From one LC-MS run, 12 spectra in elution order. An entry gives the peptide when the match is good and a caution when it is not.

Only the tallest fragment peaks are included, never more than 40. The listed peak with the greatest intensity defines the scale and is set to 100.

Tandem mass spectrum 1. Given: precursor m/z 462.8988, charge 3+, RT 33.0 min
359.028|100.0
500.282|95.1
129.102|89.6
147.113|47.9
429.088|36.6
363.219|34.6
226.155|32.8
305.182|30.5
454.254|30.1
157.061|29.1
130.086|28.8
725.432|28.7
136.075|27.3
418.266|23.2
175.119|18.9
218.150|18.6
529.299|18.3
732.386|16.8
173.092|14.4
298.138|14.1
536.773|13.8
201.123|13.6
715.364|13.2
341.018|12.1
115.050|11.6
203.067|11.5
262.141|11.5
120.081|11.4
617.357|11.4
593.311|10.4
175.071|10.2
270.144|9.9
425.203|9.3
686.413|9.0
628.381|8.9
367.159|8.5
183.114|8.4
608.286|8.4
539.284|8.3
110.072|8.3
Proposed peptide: SDLND(-h2o)KDAQLSAK (toss-up); alternatively SD(-h2o)LNDKDAQLSAK (long shot); alternatively S(-h2o)DLNDKDAQLSAK (long shot)
Neutral mass: 1385.675 Da
Annotated peaks (best match): 129.102 y1-H2O, 130.086 y1-NH3, 147.113 y1, 175.071 a2, 201.123 y2-NH3, 203.067 b2, 218.150 y2, 298.138 b3-H2O, 305.182 y3, 418.266 y4, 529.299 y5-NH3, 617.357 y6, 715.364 y7-NH3, 732.386 y7

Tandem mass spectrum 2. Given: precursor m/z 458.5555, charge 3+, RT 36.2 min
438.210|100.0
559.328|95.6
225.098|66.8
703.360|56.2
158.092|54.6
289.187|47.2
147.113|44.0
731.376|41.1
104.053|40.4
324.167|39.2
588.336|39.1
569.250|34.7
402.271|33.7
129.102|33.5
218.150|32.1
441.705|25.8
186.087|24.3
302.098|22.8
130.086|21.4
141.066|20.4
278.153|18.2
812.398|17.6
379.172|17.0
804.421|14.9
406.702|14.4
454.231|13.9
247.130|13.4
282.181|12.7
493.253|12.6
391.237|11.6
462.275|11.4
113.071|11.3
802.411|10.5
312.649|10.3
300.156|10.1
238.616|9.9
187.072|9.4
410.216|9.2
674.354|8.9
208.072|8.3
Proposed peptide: SHVNMTDGEIAAK isolated at M+1 (near certain)
Protein's organism: Segatella baroniae; Neutral mass: 1372.645 Da (M+1 peak); Order taken from the database: S1-H2, G8-E9
Annotated peaks: 104.053 imm(M), 129.102 y1-H2O, 130.086 y1-NH3, 147.113 y1, 187.072 int GE, 218.150 y2, 225.098 b2, 289.187 y3, 300.156 int GEI, 302.098 int DGE, 324.167 b3, 402.271 y4, 410.216 a4, 438.210 b4, 569.250 b5, 588.336 y6, 703.360 y7

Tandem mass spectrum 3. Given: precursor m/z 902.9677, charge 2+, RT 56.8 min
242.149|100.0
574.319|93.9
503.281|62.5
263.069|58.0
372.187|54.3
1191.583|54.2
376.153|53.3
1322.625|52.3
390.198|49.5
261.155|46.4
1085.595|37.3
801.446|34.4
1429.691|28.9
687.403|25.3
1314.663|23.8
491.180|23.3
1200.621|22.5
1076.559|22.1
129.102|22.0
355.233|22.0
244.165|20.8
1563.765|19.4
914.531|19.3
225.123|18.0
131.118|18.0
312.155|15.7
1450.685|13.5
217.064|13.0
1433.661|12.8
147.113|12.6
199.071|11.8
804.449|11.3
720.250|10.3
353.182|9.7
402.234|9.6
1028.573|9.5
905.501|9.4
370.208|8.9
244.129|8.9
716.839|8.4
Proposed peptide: IQLQMN(deam)GNTSTLTSAPK (very likely)
Protein's organism: Segatella baroniae; Neutral mass: 1803.921 Da; Order taken from the database: I1-Q2, G7-N8, S10-L12, S14-A15
Annotated peaks: 129.102 y1-H2O, 147.113 y1, 225.123 b2-NH3, 242.149 b2, 244.165 y2, 355.233 b3, 370.208 int QLQ, 402.234 y4, 503.281 y5, 716.839 y14-H2O^2, 804.449 y8, 905.501 y9, 1076.559 y11, 1191.583 y12, 1322.625 y13, 1433.661 y14-NH3, 1450.685 y14, 1563.765 y15

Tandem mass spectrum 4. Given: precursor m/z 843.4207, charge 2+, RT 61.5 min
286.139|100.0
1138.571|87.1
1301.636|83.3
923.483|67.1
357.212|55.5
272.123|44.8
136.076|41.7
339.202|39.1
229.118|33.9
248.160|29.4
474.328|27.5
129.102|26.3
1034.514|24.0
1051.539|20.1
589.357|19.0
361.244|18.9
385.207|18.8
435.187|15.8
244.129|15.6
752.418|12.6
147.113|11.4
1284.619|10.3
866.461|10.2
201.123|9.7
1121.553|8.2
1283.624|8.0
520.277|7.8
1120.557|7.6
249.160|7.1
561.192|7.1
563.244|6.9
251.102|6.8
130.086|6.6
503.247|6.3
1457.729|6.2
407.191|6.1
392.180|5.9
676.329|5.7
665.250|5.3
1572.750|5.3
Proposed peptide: IN(deam)GVYSQGNYDLLTK (near certain)
Protein's organism: Segatella baroniae; Neutral mass: 1684.827 Da; Order taken from the database: none
Annotated peaks: 129.102 y1-H2O, 130.086 y1-NH3, 136.076 imm(Y), 147.113 y1, 201.123 a2, 229.118 b2, 248.160 y2, 251.102 int YS, 272.123 int N(deam)GV, 286.139 b3, 357.212 a4, 361.244 y3, 385.207 b4, 392.180 int YDL, 407.191 int GVYS, 435.187 int N(deam)GVY, 474.328 y4, 589.357 y5, 752.418 y6, 866.461 y7, 923.483 y8, 1034.514 y9-NH3, 1051.539 y9, 1120.557 y10-H2O, 1121.553 y10-NH3, 1138.571 y10, 1283.624 y11-H2O, 1284.619 y11-NH3, 1301.636 y11, 1457.729 y13, 1572.750 y14

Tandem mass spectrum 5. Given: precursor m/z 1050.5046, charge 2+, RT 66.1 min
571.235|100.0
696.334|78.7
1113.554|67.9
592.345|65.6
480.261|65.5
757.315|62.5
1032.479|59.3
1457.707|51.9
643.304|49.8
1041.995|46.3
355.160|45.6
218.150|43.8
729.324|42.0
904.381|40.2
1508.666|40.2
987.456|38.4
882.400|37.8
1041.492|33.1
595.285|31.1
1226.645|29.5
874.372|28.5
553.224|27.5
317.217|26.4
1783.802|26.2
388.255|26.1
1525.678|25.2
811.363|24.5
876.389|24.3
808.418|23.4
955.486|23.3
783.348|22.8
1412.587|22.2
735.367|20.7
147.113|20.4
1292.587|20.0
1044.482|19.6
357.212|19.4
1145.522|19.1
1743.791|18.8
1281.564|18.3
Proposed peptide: KLDNGDGC(pam)LGTFTDGFAVAK (likely)
Neutral mass: 2098.995 Da
Annotated peaks: 147.113 y1, 218.150 y2, 317.217 y3, 357.212 b3, 388.255 y4, 592.345 y6, 643.304 b6, 783.348 b15^2, 808.418 y8, 874.372 b8, 955.486 y9, 987.456 b9, 1041.492 parent-H2O^2, 1041.995 parent-NH3^2, 1044.482 b10, 1113.554 y11, 1145.522 b11, 1226.645 y12, 1292.587 b12, 1457.707 y14, 1508.666 b14, 1743.791 y17, 1783.802 b17

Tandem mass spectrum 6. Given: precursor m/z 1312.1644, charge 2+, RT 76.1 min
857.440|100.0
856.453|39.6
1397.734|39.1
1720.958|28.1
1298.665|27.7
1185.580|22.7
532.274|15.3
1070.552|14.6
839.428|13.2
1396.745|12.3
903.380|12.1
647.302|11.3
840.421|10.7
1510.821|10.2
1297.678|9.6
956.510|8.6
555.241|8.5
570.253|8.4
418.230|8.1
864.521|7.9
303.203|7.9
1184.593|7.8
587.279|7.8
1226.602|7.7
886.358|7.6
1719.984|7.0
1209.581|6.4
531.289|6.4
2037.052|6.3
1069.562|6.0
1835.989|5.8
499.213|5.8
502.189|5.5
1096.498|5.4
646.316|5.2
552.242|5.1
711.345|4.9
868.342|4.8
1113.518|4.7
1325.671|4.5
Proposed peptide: GGSSLNASNDPLIVIDNVPIDNN(deam)GVK (near certain)
Protein's organism: Segatella baroniae; Neutral mass: 2622.314 Da; Order taken from the database: G1-A7, S8-N9, P11-L12, P19-I20, G24-K26
Annotated peaks: 303.203 y3, 418.230 y4, 499.213 b6-NH3, 532.274 y5, 555.241 int PIDNN(deam), 570.253 b7-NH3, 587.279 b7, 647.302 y6, 839.428 y8-H2O, 840.421 y8-NH3, 857.440 y8, 886.358 b10-NH3, 903.380 b10, 956.510 y9, 1070.552 y10, 1096.498 b12-NH3, 1113.518 b12, 1185.580 y11, 1209.581 b13-NH3, 1226.602 b13, 1297.678 a14, 1298.665 y12, 1325.671 b14, 1397.734 y13, 1510.821 y14, 1720.958 y16, 1835.989 y17, 2037.052 y19

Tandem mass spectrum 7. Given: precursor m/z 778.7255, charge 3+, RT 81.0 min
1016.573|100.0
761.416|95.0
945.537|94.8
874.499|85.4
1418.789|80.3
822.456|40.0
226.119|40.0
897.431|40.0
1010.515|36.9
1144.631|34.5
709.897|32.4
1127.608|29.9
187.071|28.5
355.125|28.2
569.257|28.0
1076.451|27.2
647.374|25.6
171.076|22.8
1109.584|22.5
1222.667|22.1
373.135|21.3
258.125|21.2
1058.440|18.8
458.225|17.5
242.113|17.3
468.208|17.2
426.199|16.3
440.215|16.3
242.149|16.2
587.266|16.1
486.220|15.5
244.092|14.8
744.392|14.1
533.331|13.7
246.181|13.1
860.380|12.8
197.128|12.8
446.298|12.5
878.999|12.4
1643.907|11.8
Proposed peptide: EGGEITSWSELQAALNNSSIVK isolated at M+1 (near certain)
Protein's organism: Segatella baroniae; Neutral mass: 2333.155 Da (M+1 peak); Order taken from the database: E1-G2, S7-W8, S9-E10, S19-I20, V21-K22
Annotated peaks: 187.071 b2, 242.149 int LQ, 244.092 b3, 246.181 y2, 355.125 b4-H2O, 373.135 b4, 446.298 y4, 458.225 a5, 468.208 b5-H2O, 486.220 b5, 533.331 y5, 569.257 b6-H2O, 587.266 b6, 647.374 y6, 744.392 y7-NH3, 761.416 y7, 860.380 b8, 874.499 y8, 945.537 y9, 1016.573 y10, 1058.440 b10-H2O, 1076.451 b10, 1127.608 y11-NH3, 1144.631 y11

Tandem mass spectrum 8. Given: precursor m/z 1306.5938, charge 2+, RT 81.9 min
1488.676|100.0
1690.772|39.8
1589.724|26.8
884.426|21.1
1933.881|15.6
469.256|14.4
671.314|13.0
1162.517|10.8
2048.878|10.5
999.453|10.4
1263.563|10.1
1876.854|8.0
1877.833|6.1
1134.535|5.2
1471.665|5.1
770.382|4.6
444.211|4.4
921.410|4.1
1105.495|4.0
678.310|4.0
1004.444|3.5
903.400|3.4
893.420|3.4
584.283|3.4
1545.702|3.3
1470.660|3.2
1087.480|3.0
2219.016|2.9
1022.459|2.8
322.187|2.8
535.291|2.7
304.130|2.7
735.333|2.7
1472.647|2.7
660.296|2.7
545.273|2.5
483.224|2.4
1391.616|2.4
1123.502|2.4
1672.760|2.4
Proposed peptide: YASAGLDGWTTPQTYDNVSDFFR isolated at M+1 (near certain)
Protein's organism: Segatella baroniae; Neutral mass: 2611.173 Da (M+1 peak); Order taken from the database: Y1-A4, G5-D7, F22-R23
Annotated peaks: 304.130 b3-H2O, 322.187 y2, 469.256 y3, 545.273 b6-H2O, 584.283 y4, 660.296 b7-H2O, 671.314 y5, 678.310 b7, 735.333 b8, 770.382 y6, 884.426 y7, 893.420 a9, 903.400 b9-H2O, 921.410 b9, 999.453 y8, 1004.444 b10-H2O, 1022.459 b10, 1105.495 b11-H2O, 1123.502 b11, 1162.517 y9, 1263.563 y10, 1391.616 y11, 1470.660 y12-H2O, 1471.665 y12-H2O M+1, 1488.676 y12, 1589.724 y13, 1672.760 y14-H2O, 1690.772 y14, 1876.854 y15, 1933.881 y16, 2219.016 y19

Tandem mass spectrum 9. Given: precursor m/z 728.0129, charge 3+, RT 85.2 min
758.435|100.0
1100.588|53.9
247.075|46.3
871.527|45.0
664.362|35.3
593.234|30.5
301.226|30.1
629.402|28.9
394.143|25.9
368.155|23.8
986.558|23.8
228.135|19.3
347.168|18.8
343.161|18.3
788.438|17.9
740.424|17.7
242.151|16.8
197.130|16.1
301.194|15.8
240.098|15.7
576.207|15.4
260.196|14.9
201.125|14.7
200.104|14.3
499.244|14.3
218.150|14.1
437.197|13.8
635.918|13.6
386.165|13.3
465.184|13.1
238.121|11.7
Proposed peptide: MDFAQMDELNDIEQQLIK isolated at M+1 (near certain)
Protein's organism: Segatella baroniae; Neutral mass: 2181.017 Da (M+1 peak); Order taken from the database: M1-D2, M6-L9, Q14-L16, I17-K18
Annotated peaks: 200.104 int AQ, 228.135 int LN, 242.151 int QL, 247.075 b2, 260.196 y2, 343.161 int LND, 368.155 int EQQ-H2O, 386.165 int EQQ, 394.143 b3, 465.184 b4, 576.207 b5-NH3, 593.234 b5, 629.402 y5, 740.424 y6-H2O, 758.435 y6, 871.527 y7, 986.558 y8, 1100.588 y9

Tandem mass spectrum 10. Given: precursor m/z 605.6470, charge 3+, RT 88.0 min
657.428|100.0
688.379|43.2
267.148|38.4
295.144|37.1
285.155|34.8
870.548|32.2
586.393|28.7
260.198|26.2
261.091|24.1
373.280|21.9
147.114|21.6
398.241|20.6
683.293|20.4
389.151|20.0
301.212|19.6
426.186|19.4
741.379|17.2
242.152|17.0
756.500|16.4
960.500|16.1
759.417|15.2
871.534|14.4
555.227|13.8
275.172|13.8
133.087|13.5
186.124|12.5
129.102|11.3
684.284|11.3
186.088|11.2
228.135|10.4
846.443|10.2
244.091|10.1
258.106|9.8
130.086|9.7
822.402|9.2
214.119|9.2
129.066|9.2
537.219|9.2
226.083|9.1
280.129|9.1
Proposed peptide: FFMEQMENVANVILK isolated at M+2 (very likely)
Protein's organism: Segatella baroniae; Neutral mass: 1813.919 Da (M+2 peak); Order taken from the database: M6-E7, N11-V12
Annotated peaks: 129.102 y1-H2O, 130.086 y1-NH3, 147.114 y1, 186.088 int AN, 186.124 int NV-CO, 214.119 int NV, 226.083 int EN-H2O, 244.091 int EN, 260.198 y2, 261.091 int ME, 267.148 a2, 285.155 int NVA, 295.144 b2, 373.280 y3, 389.151 int MEQ, 398.241 int ANVI, 426.186 b3, 537.219 b4-H2O, 555.227 b4, 586.393 y5, 657.428 y6, 683.293 b5, 756.500 y7, 870.548 y8

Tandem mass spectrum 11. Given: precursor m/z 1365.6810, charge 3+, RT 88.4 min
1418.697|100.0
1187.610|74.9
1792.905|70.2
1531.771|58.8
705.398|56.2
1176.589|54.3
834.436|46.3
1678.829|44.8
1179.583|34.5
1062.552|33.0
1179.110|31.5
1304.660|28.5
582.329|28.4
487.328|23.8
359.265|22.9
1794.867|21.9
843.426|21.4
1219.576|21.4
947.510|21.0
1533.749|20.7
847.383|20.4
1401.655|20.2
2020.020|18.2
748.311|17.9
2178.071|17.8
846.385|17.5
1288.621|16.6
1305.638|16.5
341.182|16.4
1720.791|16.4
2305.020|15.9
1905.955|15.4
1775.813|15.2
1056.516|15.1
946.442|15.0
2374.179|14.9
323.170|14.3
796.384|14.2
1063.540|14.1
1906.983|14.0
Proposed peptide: GISTIN(deam)GSDPLYVVDGMPVGTNINFLNQNDIESMQVLK isolated at M+1 (very likely)
Protein's organism: Segatella baroniae; Neutral mass: 4094.021 Da (M+1 peak); Order taken from the database: G1-D9, P10-L11, V13-M17, P18-V19, G20-T21, S33-M34, V36-K38
Annotated peaks: 341.182 b4-H2O, 359.265 y3, 487.328 y4, 705.398 y6, 834.436 y7, 846.385 b9, 847.383 b9 M+1, 947.510 y8, 1056.516 b11, 1062.552 y9, 1176.589 y10, 1179.110 y21-NH3^2, 1187.610 y21^2, 1219.576 b12, 1304.660 y11, 1401.655 y12-NH3, 1418.697 y12, 1531.771 y13, 1678.829 y14, 1720.791 b17, 1792.905 y15, 1905.955 y16, 2020.020 y17, 2178.071 y19, 2374.179 y21

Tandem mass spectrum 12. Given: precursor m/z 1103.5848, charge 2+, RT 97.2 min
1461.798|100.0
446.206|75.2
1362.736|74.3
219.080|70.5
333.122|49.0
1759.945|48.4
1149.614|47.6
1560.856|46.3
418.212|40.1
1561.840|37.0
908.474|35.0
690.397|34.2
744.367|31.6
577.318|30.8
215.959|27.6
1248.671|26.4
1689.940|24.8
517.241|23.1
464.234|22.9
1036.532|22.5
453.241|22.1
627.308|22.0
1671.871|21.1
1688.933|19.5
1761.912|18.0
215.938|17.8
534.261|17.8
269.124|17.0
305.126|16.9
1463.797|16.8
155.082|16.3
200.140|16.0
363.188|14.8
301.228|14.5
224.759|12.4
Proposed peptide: M(ox)ANIAQVVNVLQSMILTDTK isolated at M+1 (near certain)
Protein's organism: Segatella baroniae; Neutral mass: 2205.155 Da (M+1 peak); Order taken from the database: M1-A2, S13-M14, D18-K20
Annotated peaks: 155.082 b2-CH4SO, 219.080 b2, 269.124 b3-CH4SO, 305.126 a3, 333.122 b3, 363.188 y3, 418.212 a4, 446.206 b4, 453.241 b5-CH4SO, 464.234 y4, 517.241 b5, 577.318 y5, 690.397 y6, 744.367 b7, 908.474 y8, 1036.532 y9, 1149.614 y10, 1248.671 y11, 1362.736 y12, 1461.798 y13, 1560.856 y14, 1671.871 y15-NH3, 1688.933 y15, 1689.940 y15 M+1, 1759.945 y16

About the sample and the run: The analysed material came from Segatella baroniae B14. The digesting enzyme was trypsin. The mass spectrometer used was Q Exactive HF, with HCD as the fragmentation method.